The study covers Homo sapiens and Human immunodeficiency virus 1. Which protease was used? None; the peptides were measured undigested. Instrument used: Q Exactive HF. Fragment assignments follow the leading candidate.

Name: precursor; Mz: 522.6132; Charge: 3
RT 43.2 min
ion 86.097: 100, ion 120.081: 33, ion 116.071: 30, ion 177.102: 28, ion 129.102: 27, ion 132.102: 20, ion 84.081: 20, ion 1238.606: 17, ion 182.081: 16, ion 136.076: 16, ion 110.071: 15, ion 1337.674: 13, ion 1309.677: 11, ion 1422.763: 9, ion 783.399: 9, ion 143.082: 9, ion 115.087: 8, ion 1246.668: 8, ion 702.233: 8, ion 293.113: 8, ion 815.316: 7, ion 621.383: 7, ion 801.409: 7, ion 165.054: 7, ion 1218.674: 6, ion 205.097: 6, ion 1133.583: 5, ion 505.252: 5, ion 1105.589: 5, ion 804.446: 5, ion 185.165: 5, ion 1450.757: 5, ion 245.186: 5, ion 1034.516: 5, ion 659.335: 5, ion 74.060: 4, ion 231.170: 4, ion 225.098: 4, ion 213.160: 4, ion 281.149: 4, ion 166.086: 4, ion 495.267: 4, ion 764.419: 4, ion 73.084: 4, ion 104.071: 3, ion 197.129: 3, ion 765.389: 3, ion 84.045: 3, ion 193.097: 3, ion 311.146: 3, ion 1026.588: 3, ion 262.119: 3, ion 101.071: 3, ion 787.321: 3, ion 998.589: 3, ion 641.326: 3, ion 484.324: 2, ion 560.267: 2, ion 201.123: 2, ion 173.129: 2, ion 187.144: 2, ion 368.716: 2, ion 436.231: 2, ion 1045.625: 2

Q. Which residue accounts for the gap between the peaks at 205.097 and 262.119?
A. The peaks are 57.022 apart, matching glycine (G) with residue mass 57.021.

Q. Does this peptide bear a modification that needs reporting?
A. No, nothing to report.

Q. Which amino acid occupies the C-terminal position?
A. Proline, symbol P.

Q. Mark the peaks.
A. [(116.071, "y(1)"), (484.324, "y(4)"), (621.383, "y(5)"), (205.097, "b(2)"), (262.119, "b(3)"), (1238.606, "b(11)"), (1337.674, "b(12)"), (1450.757, "b(13)"), (177.102, "a(2)"), (1309.677, "a(12)"), (1422.763, "a(13)"), (185.165, "internal VI-CO"), (213.160, "internal VI"), (74.060, "imm T"), (84.081, "imm K-NH3"), (86.097, "imm L/I"), (110.071, "imm H"), (120.081, "imm F"), (136.076, "imm Y")]

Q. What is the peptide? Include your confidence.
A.
#1 GFGYKGSTFHRVIP (99%)

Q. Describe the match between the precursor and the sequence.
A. The error is +1.7 ppm, given a calculated m/z of 522.6123.